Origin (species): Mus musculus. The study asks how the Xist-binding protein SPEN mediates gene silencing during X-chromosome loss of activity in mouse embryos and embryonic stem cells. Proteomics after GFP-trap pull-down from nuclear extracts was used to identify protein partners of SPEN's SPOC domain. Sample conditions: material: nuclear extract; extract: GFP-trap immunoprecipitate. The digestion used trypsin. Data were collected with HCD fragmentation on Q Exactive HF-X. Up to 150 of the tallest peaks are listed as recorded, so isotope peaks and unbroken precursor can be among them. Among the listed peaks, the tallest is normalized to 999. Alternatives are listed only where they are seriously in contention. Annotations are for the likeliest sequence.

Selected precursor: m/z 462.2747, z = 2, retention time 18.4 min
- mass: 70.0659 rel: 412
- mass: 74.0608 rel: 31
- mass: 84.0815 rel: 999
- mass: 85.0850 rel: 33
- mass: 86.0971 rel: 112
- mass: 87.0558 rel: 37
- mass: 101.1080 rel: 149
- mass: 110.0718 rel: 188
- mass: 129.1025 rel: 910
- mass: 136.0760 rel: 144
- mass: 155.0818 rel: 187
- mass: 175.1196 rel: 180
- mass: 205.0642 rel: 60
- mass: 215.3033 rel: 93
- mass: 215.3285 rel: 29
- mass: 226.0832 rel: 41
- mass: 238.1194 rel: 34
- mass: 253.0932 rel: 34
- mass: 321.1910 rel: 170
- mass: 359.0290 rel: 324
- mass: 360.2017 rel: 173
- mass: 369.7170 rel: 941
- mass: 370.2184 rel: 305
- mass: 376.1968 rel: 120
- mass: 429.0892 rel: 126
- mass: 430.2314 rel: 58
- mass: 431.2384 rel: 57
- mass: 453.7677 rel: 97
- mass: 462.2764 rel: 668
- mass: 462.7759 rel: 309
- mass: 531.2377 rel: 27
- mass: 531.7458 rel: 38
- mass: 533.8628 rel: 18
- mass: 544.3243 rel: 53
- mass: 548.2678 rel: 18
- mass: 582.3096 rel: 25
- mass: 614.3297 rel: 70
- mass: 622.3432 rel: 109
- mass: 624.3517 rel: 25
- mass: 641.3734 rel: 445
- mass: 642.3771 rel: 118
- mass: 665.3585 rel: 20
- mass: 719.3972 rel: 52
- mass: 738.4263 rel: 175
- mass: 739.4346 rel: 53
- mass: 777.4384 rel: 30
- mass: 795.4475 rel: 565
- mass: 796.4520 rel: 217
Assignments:
| m/z | ion |
|---|---|
| 84.0815 | imm K-NH3 |
| 369.7170 | y6 2+ |
| 462.2764 | precursor 2+ |
| 795.4475 | y7 |
| 641.3734 | y5 |
| 70.0659 | imm P |
| 462.7759 | precursor 2+ isotope |
| 370.2184 | y6 2+ isotope |
| 796.4520 | y7 isotope |
| 155.0818 | internal GP |
| 175.1196 | y1 |
| 738.4263 | y6 |
| 321.1910 | y5 2+ |
| 101.1080 | a1 |
| 642.3771 | y5 isotope |
| 86.0971 | imm L/I |
| 739.4346 | y6 isotope |
| 544.3243 | y4 |
| 85.0850 | imm K-NH3 isotope |
| 624.3517 | y5-NH3 |
Candidates:
1) KGPPLQQR (prob. 99%)
Calculated monoisotopic mass: 922.5348 Da | Precursor error: -0.0 ppm | Matched intensity: 67% | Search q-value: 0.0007 | From protein: Uveal autoantigen with coiled-coil domains and ankyrin repeats (Uaca, Q8CGB3) | Location: 270-277